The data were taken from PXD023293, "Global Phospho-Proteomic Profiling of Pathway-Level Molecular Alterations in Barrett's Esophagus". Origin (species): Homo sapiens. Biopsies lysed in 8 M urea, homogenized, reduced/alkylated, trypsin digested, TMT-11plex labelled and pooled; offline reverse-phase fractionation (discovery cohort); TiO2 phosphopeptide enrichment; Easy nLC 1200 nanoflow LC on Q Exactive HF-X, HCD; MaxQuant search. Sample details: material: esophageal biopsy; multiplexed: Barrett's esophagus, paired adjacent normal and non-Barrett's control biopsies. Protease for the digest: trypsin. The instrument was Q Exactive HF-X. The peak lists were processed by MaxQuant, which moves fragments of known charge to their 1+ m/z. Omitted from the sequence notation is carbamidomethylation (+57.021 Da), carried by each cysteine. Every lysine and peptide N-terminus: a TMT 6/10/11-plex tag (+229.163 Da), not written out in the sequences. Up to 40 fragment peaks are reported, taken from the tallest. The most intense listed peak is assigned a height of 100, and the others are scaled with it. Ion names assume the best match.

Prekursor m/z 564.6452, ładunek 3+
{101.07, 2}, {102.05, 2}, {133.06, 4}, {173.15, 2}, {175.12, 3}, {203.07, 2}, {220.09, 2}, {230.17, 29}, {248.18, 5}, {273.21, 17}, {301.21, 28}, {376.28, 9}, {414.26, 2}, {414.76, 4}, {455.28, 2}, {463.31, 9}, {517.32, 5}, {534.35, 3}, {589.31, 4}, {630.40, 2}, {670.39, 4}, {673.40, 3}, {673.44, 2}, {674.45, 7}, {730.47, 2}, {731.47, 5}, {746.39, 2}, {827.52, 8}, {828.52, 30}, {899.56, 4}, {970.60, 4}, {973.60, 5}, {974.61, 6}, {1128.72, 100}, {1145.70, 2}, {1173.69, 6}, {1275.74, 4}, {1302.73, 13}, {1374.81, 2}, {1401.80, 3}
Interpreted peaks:
mz,ion
102.05,imm. E
133.06,y1
203.07,y2-NH3
220.09,y2
230.17,intact tag
589.31,b3
1145.70,a6
1173.69,b6
1302.73,b7
1401.80,b8
Sequence: TEELNKEVASN
Confidence in the match: 85%
PTMs: only the fixed ones | Theoretical neutral mass: 1690.9143 Da | Precursor mass error: -0.3 ppm | Matched intensity: 19% | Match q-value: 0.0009 | Neutral mass: 1690.914 Da | Order not shown by the fragments: T1-E3, L4-K6